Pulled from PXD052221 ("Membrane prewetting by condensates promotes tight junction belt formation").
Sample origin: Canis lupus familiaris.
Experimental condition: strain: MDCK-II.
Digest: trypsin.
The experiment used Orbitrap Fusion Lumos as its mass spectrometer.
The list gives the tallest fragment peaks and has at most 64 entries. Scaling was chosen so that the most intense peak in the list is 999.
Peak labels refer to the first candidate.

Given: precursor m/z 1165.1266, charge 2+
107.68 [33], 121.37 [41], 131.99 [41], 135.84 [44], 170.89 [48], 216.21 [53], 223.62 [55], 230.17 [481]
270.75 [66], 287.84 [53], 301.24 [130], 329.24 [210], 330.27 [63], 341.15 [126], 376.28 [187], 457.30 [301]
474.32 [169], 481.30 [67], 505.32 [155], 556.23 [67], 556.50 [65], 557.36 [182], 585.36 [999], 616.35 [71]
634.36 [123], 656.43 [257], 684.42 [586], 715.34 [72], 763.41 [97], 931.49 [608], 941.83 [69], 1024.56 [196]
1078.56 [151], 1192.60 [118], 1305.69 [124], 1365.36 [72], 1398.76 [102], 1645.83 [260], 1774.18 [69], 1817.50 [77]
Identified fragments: 376.28 y1 +K[+229.1629], 505.32 y2 +E, 634.36 y3 +E, 763.41 y4 +E, 931.49 y6 +PA, 1078.56 y7 +F, 1192.60 y8 +N, 1305.69 y9 +I, 1645.83 y12 +PEN, 329.24 b1 +[+229.1629]-V, 457.30 b2 +Q, 585.36 b3 +Q, 684.42 b4 +V, 1024.56 b7 +PEN, 1398.76 b10 +INF, 616.35 y3-H2O, 301.24 a1, 557.36 a3, 656.43 a4, 341.15 int. PEN, 556.23 int. PAEEE, 715.34 int. PENINF, 230.17 cleaved tag
Best match: [+229.1629]-VQQVPENINFPAEEEK[+229.1629], secure
Mods: a TMT 6/10/11-plex tag on the N-terminus and a TMT 6/10/11-plex tag on K16
Precursor error: +0.8 ppm
Protein: Isoleucine--tRNA ligase, cytoplasmic (IARS1, A0A8C0M0E3)
Species: Canis lupus